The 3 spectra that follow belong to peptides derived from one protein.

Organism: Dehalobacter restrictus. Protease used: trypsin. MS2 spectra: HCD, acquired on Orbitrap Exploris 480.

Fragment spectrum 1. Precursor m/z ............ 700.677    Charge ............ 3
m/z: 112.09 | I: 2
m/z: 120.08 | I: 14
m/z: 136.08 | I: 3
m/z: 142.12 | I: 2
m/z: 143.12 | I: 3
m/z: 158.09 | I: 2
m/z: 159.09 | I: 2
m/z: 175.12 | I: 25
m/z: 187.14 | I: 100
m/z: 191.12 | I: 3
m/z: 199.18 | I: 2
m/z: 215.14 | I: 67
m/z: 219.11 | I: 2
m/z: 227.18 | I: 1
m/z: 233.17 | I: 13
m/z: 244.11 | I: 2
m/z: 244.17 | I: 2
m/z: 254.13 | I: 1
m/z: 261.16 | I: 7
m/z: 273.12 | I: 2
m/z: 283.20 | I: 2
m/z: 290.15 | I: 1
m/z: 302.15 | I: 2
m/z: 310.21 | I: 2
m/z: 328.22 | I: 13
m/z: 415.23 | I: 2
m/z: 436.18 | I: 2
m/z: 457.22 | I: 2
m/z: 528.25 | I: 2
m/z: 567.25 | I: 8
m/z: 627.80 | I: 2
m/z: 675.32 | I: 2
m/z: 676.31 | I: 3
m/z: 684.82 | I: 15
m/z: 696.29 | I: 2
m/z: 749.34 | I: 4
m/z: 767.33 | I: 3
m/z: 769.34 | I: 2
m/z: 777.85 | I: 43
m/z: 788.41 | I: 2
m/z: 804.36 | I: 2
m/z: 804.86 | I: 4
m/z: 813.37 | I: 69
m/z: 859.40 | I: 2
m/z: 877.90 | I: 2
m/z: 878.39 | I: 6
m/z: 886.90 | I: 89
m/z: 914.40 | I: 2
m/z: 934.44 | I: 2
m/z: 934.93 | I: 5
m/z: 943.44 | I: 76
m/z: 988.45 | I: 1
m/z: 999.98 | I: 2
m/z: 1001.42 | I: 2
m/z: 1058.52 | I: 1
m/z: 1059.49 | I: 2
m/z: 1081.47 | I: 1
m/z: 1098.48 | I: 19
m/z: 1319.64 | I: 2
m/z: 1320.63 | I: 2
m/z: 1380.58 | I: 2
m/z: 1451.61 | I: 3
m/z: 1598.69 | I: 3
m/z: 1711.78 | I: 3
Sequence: TLLFAGENRPSFAENYDR [high, 99%]
Peaks accounted for:
m/z 175.12: y1
m/z 290.15: y2
m/z 567.25: y4
m/z 696.29: y5
m/z 767.33: y6
m/z 914.40: y7
m/z 1001.42: y8
m/z 1098.48: y9
m/z 627.80: y10(2+)
m/z 684.82: y11(2+)
m/z 749.34: y12(2+)
m/z 777.85: y13(2+)
m/z 813.37: y14(2+)
m/z 886.90: y15(2+)
m/z 943.44: y16(2+)
m/z 999.98: y17(2+)
m/z 215.14: b2
m/z 328.22: b3
m/z 158.09: y1-17
m/z 273.12: y2-17
m/z 436.18: y3-17
m/z 676.31: y11-17(2+)
m/z 769.34: y13-17(2+)
m/z 804.36: y14-18(2+)
m/z 804.86: y14-17(2+)
m/z 877.90: y15-18(2+)
m/z 878.39: y15-17(2+)
m/z 934.44: y16-18(2+)
m/z 934.93: y16-17(2+)
m/z 310.21: b3-18
m/z 187.14: a2
m/z 191.12: internal-FA-28
m/z 199.18: internal-LL-28
m/z 219.11: internal-FA
m/z 227.18: internal-LL
m/z 233.17: internal-LF-28
m/z 261.16: internal-LF
m/z 457.22: internal-GENR
m/z 112.09: immonium R-17
m/z 120.08: immonium F
m/z 136.08: immonium Y

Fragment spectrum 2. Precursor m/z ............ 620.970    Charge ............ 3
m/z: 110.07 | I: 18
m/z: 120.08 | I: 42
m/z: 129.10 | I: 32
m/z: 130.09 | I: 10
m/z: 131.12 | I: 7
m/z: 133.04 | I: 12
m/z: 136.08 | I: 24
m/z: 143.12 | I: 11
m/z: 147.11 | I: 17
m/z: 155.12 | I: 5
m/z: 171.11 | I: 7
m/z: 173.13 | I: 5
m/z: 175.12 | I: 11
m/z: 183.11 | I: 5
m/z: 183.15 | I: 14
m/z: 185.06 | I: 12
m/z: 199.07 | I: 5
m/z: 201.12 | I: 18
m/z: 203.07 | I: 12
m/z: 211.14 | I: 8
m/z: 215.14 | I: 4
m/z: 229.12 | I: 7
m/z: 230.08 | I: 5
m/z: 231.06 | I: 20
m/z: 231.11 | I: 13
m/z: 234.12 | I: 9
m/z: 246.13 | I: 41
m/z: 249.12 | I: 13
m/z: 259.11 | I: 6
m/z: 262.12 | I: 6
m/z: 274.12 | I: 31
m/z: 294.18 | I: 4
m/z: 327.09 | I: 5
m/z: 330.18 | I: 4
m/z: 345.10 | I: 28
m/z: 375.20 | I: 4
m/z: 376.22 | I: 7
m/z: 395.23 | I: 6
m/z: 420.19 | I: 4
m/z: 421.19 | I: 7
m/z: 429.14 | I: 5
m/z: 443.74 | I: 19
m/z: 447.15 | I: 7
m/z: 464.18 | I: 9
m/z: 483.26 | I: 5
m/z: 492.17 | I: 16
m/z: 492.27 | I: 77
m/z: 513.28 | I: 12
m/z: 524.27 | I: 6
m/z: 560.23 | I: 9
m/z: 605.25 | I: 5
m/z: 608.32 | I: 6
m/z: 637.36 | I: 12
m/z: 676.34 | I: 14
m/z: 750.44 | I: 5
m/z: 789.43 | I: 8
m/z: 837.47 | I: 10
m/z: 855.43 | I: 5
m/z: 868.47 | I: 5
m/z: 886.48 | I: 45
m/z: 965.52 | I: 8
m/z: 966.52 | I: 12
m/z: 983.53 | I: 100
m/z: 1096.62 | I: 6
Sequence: DDNFLC(cam)IPPLYHTGAK [high, 99%]
Peaks accounted for:
m/z 147.11: y1
m/z 376.22: y4
m/z 513.28: y5
m/z 676.34: y6
m/z 789.43: y7
m/z 886.48: y8
m/z 443.74: y8(2+)
m/z 983.53: y9
m/z 492.27: y9(2+)
m/z 1096.62: y10
m/z 231.06: b2
m/z 345.10: b3
m/z 492.17: b4
m/z 605.25: b5
m/z 129.10: y1-18
m/z 130.09: y1-17
m/z 201.12: y2-17
m/z 868.47: y8-18
m/z 965.52: y9-18
m/z 483.26: y9-18(2+)
m/z 327.09: b3-18
m/z 203.07: a2
m/z 464.18: a4
m/z 183.15: internal-IP-28
m/z 211.14: internal-IP
m/z 230.08: internal-DN
m/z 234.12: internal-NF-28
m/z 246.13: internal-LC(cam)-28
m/z 262.12: internal-NF
m/z 274.12: internal-LC(cam)
m/z 375.20: internal-NFL
m/z 421.19: internal-FLC(cam)
m/z 608.32: internal-PPLYH
m/z 110.07: immonium H
m/z 120.08: immonium F
m/z 133.04: immonium C(cam)
m/z 136.08: immonium Y

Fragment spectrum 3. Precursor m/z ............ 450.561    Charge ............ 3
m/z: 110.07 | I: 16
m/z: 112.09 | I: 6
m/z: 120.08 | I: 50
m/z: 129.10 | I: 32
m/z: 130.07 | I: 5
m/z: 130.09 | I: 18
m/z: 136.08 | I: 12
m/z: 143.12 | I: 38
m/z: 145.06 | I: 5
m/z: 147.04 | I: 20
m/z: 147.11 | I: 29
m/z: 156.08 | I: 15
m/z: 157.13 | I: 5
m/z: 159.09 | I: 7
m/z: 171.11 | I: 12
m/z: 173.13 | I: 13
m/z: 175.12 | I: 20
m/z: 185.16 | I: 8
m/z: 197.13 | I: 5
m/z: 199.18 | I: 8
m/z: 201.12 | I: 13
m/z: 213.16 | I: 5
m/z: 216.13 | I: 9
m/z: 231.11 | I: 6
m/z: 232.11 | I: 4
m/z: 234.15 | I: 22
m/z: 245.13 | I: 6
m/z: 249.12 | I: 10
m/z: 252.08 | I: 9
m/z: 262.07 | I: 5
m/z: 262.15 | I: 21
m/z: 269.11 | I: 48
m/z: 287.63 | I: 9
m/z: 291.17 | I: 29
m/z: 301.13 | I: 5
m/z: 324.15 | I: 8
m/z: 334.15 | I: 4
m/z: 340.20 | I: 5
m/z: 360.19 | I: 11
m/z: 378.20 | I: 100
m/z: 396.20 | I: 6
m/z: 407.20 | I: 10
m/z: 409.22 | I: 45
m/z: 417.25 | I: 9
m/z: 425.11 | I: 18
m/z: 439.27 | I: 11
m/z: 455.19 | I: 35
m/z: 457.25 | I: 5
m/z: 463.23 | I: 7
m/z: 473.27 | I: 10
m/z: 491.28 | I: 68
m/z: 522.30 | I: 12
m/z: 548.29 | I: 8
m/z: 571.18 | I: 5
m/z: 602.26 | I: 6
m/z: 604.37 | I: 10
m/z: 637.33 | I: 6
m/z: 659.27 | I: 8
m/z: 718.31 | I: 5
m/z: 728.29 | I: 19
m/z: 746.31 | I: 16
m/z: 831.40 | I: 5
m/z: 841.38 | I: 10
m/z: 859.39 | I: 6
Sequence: MHWFGSLLSGSK [high, 99%]
Peaks accounted for:
m/z 147.11: y1
m/z 234.15: y2
m/z 291.17: y3
m/z 378.20: y4
m/z 491.28: y5
m/z 604.37: y6
m/z 269.11: b2
m/z 455.19: b3
m/z 602.26: b4
m/z 659.27: b5
m/z 746.31: b6
m/z 859.39: b7
m/z 129.10: y1-18
m/z 130.09: y1-17
m/z 216.13: y2-18
m/z 360.19: y4-18
m/z 473.27: y5-18
m/z 728.29: b6-18
m/z 841.38: b7-18
m/z 718.31: a6
m/z 831.40: a7
m/z 145.06: internal-GS
m/z 173.13: internal-SL-28
m/z 201.12: internal-SL
m/z 324.15: internal-HW
m/z 334.15: internal-WF
m/z 110.07: immonium H
m/z 120.08: immonium F
m/z 159.09: immonium W

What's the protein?
AMP-binding protein (GQ588_07940, A0A857DJM7).

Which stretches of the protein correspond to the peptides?
TLLFAGENRPSFAENYDR (150-167), DDNFLCIPPLYHTGAK (225-240), MHWFGSLLSGSK (241-252).

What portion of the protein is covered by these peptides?
The sequence coverage is 46 of 546 residues, equal to 8%.